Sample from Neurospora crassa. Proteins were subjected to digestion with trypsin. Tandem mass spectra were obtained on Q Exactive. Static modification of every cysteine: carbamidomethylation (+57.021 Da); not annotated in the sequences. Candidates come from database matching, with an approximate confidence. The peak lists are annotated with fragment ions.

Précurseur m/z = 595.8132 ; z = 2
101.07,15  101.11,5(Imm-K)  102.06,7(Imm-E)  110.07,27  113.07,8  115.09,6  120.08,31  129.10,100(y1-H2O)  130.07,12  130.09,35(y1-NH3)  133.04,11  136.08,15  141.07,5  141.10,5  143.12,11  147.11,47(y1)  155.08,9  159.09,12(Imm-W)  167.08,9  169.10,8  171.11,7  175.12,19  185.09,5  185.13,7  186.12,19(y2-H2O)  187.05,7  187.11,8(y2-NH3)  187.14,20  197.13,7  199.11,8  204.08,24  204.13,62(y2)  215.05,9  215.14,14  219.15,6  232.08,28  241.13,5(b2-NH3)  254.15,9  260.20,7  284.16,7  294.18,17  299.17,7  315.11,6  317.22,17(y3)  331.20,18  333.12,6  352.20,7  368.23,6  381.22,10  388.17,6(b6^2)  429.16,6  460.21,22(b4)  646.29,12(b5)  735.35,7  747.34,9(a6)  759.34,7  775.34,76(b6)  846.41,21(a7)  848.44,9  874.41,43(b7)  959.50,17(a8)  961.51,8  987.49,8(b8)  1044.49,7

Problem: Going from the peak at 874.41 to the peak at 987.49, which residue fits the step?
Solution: Difference 113.08, in line with leucine or isoleucine (L/I) (residue mass 113.08).

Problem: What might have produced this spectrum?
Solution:
#1 TRSDWEVIGK (near certain)

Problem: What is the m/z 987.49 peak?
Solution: Identity of m/z 987.49: b8 - the first 8 residues (TRSDWEVI), charge 1+.

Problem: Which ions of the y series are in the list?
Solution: y1, y2 and y3.